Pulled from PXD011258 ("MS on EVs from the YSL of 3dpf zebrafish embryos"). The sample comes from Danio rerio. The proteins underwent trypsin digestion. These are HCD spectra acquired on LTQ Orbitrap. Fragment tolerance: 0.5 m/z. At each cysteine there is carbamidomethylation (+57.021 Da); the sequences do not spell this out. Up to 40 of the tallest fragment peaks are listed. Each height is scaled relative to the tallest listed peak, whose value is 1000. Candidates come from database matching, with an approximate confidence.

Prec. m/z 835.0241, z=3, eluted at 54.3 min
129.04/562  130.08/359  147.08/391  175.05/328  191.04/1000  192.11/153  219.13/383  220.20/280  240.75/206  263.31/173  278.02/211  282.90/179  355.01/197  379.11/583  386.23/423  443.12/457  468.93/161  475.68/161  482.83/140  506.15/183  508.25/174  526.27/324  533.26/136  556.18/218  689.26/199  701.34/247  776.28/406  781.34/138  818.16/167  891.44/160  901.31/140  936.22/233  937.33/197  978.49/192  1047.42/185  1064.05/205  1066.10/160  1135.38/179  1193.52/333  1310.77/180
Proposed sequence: AFGTGDKKDTCEEQCSYFTMK (99%)
Chemical formula: C105H159N27O38S3
Mass error: +0.1 ppm
Explained intensity: 50%
Source protein: Integrin beta (itgb1b, Q3YAA0)
Location: 648-668
Measured neutral mass: 2502.050 Da
Annotation:
129.04 → y1-18
147.08 → y1
191.04 → a2
219.13 → b2
278.02 → y2
379.11 → y3
468.93 → y7^2
508.25 → y4-18
526.27 → y4
689.26 → y5
776.28 → y6
936.22 → y7
1047.42 → y8-17
1064.05 → y17^2
1193.52 → y9